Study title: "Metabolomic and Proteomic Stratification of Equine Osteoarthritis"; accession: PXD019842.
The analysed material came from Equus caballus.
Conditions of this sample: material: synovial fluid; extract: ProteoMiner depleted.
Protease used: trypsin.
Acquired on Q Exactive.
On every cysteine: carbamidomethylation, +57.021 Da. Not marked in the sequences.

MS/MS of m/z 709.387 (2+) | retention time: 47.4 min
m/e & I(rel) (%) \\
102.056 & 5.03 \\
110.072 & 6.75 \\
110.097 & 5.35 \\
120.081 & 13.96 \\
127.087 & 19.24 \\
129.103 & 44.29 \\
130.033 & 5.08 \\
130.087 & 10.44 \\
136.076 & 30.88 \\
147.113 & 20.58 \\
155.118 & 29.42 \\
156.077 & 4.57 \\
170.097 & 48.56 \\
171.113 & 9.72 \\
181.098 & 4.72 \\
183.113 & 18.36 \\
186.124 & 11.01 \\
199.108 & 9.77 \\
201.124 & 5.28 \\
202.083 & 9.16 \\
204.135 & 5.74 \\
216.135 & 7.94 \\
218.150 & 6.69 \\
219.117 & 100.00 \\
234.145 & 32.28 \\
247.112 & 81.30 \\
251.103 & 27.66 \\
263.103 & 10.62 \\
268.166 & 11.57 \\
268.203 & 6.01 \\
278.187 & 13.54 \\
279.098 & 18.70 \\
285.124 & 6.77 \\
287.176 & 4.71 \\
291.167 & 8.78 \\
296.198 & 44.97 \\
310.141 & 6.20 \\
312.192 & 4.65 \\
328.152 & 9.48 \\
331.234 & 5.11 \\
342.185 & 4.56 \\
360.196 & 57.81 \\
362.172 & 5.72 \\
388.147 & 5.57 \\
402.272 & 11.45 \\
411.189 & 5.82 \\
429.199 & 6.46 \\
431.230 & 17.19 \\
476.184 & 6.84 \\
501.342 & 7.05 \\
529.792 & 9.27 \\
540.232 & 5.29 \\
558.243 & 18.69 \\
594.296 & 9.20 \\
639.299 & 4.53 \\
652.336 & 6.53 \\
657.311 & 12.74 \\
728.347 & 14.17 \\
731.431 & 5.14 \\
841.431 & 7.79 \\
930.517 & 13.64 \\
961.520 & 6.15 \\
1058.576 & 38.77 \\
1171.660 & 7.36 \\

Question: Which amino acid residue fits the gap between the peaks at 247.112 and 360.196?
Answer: The peaks are 113.084 apart, matching leucine or isoleucine (L/I) with residue mass 113.084.

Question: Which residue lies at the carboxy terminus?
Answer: The residue is lysine (K).

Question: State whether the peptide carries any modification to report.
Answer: Yes, it carries oxidation on M1.

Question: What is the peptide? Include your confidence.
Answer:
- M(+15.99)VLPTETEVALAK: near certain, 99%

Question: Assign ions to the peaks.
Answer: 147.113 [y(1)]; 218.150 [y(2)]; 331.234 [y(3)]; 402.272 [y(4)]; 501.342 [y(5)]; 731.431 [y(7)]; 961.520 [y(9)]; 1058.576 [y(10)]; 529.792 [y(10)++]; 1171.660 [y(11)]; 247.112 [b(2)]; 360.196 [b(3)]; 129.103 [y(1)-H2O]; 130.087 [y(1)-NH3]; 201.124 [y(2)-NH3]; 183.113 [b(2)-CH4SO]; 296.198 [b(3)-CH4SO]; 342.185 [b(3)-H2O]; 219.117 [a(2)]; 310.141 [int. PTE-H2O]; 312.192 [int. LPT]; 328.152 [int. PTE]; 429.199 [int. PTET]; 558.243 [int. PTETE]; 657.311 [int. PTETEV]; 102.056 [E immonium]

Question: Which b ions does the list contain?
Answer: b2 and b3.

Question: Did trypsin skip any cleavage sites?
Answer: It has none.

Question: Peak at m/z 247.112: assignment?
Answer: The ion observed at m/z 247.112 is b(2). It represents the first 2 residues (MV), charge 1+.